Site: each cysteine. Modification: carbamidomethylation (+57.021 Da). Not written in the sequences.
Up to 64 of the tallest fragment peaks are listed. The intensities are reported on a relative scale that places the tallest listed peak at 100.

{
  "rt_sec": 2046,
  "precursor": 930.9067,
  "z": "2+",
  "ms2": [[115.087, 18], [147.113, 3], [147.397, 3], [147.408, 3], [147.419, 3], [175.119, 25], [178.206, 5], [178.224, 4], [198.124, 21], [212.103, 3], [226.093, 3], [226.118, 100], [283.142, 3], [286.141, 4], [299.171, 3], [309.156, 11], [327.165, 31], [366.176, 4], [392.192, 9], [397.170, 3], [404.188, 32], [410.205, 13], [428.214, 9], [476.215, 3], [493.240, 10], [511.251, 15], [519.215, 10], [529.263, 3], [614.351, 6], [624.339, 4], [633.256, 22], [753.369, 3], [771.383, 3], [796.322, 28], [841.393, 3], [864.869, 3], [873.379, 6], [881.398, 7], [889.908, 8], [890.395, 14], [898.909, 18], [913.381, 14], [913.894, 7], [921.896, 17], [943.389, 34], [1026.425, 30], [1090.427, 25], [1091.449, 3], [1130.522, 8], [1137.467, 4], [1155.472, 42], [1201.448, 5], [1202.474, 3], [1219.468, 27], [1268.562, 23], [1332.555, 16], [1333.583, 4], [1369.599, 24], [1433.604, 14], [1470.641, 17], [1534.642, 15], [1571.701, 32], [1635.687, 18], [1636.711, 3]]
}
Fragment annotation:
  175.119 y1
  198.124 a2
  226.118 b2
  299.171 a3
  309.156 b3-H2O
  327.165 b3
  404.188 y3
  410.205 b4-H2O
  428.214 b4
  511.251 b5-H2O
  519.215 y4
  529.263 b5
  624.339 b6-H2O
  633.256 y5
  753.369 b7-H2O
  771.383 b7
  796.322 y6
  873.379 y14-H2O^2+
  898.909 precursor-CH4SO^2+
  921.896 precursor-H2O^2+
  943.389 y7
  1026.425 y8-CH4SO
  1090.427 y8
  1155.472 y9-CH4SO
  1201.448 y9-H2O
  1219.468 y9
  1268.562 y10-CH4SO
  1332.555 y10
  1369.599 y11-CH4SO
  1433.604 y11
  1470.641 y12-CH4SO
  1534.642 y12
  1571.701 y13-CH4SO
  1635.687 y13
  1636.711 y13 M+1
ID: PQTTTLEM[+15.9949]FYNDNDR
How sure: 0.99
Runners-up: nothing close
Molecular formula: C78H117N21O30S
Calculated monoisotopic mass: 1859.7996 Da
Mass error: -0.4 ppm
Share of listed intensity explained: 81%
Cleavages seen: 12 of 14
Precursor neutral mass: 1859.799 Da
Order not fixed by the main ion series: P1-Q2, N13-D14

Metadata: Recorded for this sample: run type: standard; material: synthetic tryptic peptide pool. Spectra were acquired by HCD fragmentation; the instrument was Orbitrap Fusion ETD. Sample: chemically synthesised peptides.